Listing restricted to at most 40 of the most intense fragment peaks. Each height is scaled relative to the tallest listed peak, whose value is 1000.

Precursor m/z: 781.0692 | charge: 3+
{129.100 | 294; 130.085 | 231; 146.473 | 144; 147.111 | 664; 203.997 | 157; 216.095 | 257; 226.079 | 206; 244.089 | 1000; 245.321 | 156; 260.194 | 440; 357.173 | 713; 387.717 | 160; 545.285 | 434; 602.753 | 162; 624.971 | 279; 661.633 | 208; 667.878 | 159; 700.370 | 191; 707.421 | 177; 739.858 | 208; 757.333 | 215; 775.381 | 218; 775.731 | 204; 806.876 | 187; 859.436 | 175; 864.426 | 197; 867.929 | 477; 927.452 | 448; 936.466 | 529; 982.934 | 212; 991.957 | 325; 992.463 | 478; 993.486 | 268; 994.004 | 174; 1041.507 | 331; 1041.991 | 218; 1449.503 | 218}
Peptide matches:
#1 NELLHTSGHAHREELEEVLK [very likely]
Calculated monoisotopic mass: 2340.1822 Da | Bond coverage: 7 of 19 | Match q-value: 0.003 | Residues the ladder does not order: N1-E2, T6-E17
Ions assigned:
244.089 b2
357.173 b3
147.111 y1
936.466 y16 2+
992.463 b17 2+ isotope
867.929 y15 2+
260.194 y2
1041.507 b18 2+
991.957 b17 2+
129.100 y1-H2O
216.095 a2
130.085 y1-NH3
775.381 precursor-NH3 3+
226.079 b2-H2O

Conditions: Sample details: organism: Nicotiana benthamiana. The protein sample was treated with trypsin for digestion. Instrument used: Orbitrap Exploris 480. Fragmentation used: HCD.